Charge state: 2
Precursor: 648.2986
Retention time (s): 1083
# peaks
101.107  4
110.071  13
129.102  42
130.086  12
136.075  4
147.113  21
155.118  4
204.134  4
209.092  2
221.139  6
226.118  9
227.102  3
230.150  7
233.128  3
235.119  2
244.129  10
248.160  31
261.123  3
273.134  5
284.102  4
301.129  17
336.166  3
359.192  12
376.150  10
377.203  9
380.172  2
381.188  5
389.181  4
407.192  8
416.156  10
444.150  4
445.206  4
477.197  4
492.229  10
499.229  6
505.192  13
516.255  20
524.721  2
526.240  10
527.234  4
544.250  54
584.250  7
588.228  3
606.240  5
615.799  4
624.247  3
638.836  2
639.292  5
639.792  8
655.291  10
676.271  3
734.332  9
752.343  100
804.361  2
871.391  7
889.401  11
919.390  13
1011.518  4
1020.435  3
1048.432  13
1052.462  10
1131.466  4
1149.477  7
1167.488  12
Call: KDYHPYDETK, probability 99%
Molecular formula: C58H82N14O20 | Theoretical neutral mass: 1294.5830 Da | Matched intensity: 90% | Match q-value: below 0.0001 | Protein: Uncharacterized protein (CUB97_08005, A0A2D3M5J7) | Residues: 321-330 | Taxon: Prevotella intermedia | Observed mass: 1294.583 Da | Residues whose order the peaks leave open: none
Annotation:
y6 752.343
b4 544.250
y1-H2O 129.102
y2 248.160
y1 147.113
a4 516.255
internal YH 301.129
Imm-H 110.071
internal PYDE 505.192
b7 919.390
b8 1048.432
y3-H2O 359.192
y9 1167.488
y1-NH3 130.086
y7 889.401
y4 492.229
y8 1052.462
internal PYD 376.150
b2 244.129
internal DYH 416.156
y5 655.291
b4-H2O 526.240
b2-H2O 226.118
y3 377.203
y6-H2O 734.332
precursor-H2O++ isotope 639.792
b3 407.192
y7-H2O 871.391
y2-H2O 230.150
b9 1149.477
y9++ 584.250
precursor-H2O++ 639.292
internal PYDET 606.240
internal YH-CO 273.134
b9-H2O 1131.466
y7++ 445.206
b3-H2O 389.181
a1 101.107
Imm-Y 136.075
b2-NH3 227.102
internal PY 261.123
a8 1020.435
internal PY-CO 233.128
internal HP 235.119
b6 804.361
b8++ 524.721

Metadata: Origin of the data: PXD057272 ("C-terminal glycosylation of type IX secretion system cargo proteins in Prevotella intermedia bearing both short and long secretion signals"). This one is from Prevotella intermedia ATCC 25611 = DSM 20706. The digestion used trypsin. The instrument in this experiment was Orbitrap Fusion Lumos.